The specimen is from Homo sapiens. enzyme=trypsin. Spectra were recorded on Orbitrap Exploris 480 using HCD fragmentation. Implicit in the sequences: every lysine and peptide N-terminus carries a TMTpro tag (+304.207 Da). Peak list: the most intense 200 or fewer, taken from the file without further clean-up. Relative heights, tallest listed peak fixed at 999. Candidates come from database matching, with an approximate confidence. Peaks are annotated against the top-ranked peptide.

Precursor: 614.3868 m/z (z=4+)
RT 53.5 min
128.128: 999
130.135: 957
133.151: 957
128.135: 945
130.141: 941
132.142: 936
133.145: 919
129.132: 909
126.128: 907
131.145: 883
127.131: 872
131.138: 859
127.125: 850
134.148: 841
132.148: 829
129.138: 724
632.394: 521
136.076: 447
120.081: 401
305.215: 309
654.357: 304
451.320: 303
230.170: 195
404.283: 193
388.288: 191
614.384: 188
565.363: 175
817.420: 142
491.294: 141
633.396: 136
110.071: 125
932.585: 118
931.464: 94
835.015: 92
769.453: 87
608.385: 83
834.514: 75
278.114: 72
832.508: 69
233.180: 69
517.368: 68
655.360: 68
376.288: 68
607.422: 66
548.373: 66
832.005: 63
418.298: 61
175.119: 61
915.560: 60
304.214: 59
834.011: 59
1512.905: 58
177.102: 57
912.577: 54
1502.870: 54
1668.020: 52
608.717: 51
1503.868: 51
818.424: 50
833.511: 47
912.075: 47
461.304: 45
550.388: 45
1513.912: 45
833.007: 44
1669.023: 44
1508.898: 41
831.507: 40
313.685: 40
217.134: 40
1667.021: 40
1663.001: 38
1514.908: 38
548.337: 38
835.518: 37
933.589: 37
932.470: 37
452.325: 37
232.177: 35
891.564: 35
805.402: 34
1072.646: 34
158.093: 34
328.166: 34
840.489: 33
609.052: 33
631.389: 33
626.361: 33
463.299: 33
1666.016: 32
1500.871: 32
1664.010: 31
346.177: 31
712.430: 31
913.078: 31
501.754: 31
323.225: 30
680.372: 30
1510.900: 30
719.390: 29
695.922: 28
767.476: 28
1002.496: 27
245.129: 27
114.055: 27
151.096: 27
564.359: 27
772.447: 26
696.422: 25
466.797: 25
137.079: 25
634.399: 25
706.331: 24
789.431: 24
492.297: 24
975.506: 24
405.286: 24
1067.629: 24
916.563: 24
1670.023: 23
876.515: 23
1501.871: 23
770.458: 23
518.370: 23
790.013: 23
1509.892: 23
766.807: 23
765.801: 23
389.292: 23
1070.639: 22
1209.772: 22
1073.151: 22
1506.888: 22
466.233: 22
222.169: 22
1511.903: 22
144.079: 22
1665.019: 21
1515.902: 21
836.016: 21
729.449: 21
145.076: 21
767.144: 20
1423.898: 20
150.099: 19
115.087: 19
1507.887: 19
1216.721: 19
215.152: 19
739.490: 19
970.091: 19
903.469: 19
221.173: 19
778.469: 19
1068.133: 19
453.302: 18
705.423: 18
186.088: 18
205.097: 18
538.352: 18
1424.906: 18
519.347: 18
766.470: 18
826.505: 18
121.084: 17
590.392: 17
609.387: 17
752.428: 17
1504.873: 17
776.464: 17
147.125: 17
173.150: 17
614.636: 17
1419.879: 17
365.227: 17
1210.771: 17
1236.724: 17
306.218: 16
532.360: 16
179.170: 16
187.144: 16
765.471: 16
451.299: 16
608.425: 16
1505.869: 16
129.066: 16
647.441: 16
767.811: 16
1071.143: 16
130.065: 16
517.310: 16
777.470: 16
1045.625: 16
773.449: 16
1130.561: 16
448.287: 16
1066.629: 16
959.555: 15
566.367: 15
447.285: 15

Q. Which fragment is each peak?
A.
- y1 +K, 451.320
- y2 +R, 607.422
- y2^2, 304.214
- y5 +PLD, 932.585
- y5^2, 466.797
- y7^2 +IK, 739.490
- y8^2 +T, 790.013
- y10^2 +PF, 912.075
- y10^3, 608.385
- b1 +V, 404.283
- b2 +L, 517.368
- b3 +D, 632.394
- b4 +P, 729.449
- b5 +F, 876.515
- y2-NH3, 590.392
- y3-NH3, 705.423
- y5-NH3, 915.560
- b6-H2O, 959.555
- b7-H2O, 1072.646
- a1, 376.288
- precursor^4, 614.384
- PFT-H2O internal, 328.166
- PFT internal, 346.177
- TIK internal, 647.441
- PFTIK internal, 891.564
- F immonium, 120.081
- cleaved tag, 305.215
- reporter ion, 126.128
- reporter ion, 127.125
- reporter ion, 127.131
- reporter ion, 128.128
- reporter ion, 128.135
- reporter ion, 129.132
- reporter ion, 129.138
- reporter ion, 130.135
- reporter ion, 130.141
- reporter ion, 131.138
- reporter ion, 131.145
- reporter ion, 132.142
- reporter ion, 132.148
- reporter ion, 133.145
- reporter ion, 133.151
- reporter ion, 134.148
- F immonium 13C, 121.084
- cleaved tag 13C, 306.218
- b1 13C, 405.286
- y1 13C, 452.325
- b2 13C, 518.370
- y2 13C, 608.425
- y10^3 13C, 608.717
- y10^3 13C2, 609.052
- y10^3 13C3, 609.387
- precursor^4 13C, 614.636
- b3 13C, 633.396
- b3 13C2, 634.399
- y10^2 13C, 912.577
- y10^2 13C2, 913.078
- y5-NH3 13C, 916.563
- y5 13C, 933.589

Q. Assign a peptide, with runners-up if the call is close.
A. {"VLDPFTIKPLDRK": "99%"}

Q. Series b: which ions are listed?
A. b1, b2, b3, b4 and b5.

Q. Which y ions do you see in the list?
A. y1, y2, y5, y7, y8 and y10.

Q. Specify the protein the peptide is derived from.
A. Transketolase (TKT, P29401), residues 531 to 543.